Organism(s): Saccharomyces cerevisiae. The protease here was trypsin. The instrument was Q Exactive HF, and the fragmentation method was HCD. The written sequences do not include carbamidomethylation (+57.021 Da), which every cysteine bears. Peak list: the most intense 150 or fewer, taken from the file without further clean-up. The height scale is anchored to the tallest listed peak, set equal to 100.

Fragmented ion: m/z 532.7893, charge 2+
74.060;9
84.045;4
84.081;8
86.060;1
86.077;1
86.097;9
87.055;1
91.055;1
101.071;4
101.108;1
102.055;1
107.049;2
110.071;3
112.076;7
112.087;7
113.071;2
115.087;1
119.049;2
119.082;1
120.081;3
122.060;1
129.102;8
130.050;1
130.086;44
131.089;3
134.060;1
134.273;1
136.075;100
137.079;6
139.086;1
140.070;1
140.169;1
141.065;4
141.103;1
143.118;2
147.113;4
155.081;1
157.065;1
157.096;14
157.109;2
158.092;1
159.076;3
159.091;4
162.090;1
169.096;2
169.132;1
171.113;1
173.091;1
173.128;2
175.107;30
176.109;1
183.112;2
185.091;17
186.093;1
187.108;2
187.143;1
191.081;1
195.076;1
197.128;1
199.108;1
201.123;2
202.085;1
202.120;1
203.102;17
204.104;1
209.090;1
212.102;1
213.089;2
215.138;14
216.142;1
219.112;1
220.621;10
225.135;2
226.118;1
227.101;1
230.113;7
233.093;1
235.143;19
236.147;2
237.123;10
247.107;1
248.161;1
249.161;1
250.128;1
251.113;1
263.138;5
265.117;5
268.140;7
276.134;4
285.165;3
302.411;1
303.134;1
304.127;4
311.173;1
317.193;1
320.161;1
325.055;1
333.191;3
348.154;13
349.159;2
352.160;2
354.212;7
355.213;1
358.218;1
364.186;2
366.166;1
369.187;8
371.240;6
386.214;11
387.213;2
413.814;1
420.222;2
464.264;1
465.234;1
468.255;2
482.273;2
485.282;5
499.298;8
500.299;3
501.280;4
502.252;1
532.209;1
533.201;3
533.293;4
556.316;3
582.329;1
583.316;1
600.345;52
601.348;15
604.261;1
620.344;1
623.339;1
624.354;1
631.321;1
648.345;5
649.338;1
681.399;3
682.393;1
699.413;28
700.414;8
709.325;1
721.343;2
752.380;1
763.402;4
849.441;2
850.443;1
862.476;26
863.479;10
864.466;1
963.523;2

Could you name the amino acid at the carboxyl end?
Valine (V)

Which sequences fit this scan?
TTYVTQRPV (confidence 99%)

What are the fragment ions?
215.138  y2
371.240  y3
499.298  y4
600.345  y5
699.413  y6
862.476  y7
963.523  y8
203.102  b2
366.166  b3
465.234  b4
197.128  y2-H2O
354.212  y3-NH3
582.329  y5-H2O
583.316  y5-NH3
681.399  y6-H2O
682.393  y6-NH3
185.091  b2-H2O
348.154  b3-H2O
74.060  a1
175.107  a2
173.128  VT-CO internal
183.112  VT-H2O internal
201.123  VT internal
212.102  TQ-H2O internal
230.113  TQ internal
235.143  YV-CO internal
237.123  TY-CO internal
247.107  TY-H2O internal
263.138  YV internal
265.117  TY internal
285.165  QR internal
364.186  TYV internal
386.214  TQR internal
485.282  VTQR internal
84.045  imm Q-NH3
101.071  imm Q
112.087  imm R-NH3
136.075  imm Y
137.079  imm Y isotope
176.109  a2 isotope
186.093  b2-H2O isotope
204.104  b2 isotope
216.142  y2 isotope
236.147  YV-CO internal isotope
349.159  b3-H2O isotope
355.213  y3-NH3 isotope
500.299  y4 isotope
601.348  y5 isotope
700.414  y6 isotope
863.479  y7 isotope

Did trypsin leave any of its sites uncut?
There are none.

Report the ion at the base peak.
m/z 136.075: imm Y, the immonium ion of tyrosine.

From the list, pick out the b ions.
b2, b3 and b4.

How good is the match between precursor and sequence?
Calculated m/z 532.7904 implies an error of -2.0 ppm.